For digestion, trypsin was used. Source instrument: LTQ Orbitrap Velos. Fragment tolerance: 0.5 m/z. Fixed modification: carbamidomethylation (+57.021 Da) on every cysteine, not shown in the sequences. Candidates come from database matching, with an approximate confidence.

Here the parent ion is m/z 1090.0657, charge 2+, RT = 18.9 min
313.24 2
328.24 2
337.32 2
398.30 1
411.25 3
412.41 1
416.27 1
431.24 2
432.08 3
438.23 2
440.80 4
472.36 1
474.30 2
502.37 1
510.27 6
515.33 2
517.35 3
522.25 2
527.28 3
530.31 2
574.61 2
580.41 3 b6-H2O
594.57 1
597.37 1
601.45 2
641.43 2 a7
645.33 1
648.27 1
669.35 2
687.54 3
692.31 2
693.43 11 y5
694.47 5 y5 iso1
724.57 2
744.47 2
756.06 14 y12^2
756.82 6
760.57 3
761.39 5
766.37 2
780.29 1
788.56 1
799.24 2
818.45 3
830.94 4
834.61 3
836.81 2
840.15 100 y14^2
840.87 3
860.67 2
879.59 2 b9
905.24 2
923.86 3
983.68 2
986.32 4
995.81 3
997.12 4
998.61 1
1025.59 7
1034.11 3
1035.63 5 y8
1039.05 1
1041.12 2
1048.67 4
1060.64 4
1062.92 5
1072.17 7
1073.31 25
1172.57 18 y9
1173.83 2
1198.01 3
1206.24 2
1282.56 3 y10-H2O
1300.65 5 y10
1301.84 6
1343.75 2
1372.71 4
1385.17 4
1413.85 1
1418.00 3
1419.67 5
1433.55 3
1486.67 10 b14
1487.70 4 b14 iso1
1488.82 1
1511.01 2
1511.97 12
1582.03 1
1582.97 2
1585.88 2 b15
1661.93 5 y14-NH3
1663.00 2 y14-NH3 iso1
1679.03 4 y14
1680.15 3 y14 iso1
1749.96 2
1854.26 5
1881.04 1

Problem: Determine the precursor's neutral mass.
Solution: First m/z − 1.00728, then × 2: 2178.117 Da.

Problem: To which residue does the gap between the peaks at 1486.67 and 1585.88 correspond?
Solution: The two peaks differ by 99.21; this matches valine (V), residue mass 99.07.

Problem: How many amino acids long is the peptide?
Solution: The peptide is 19 residues long.

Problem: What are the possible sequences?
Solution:
1) LGQSDPAPLQHQVDVYQKR - secure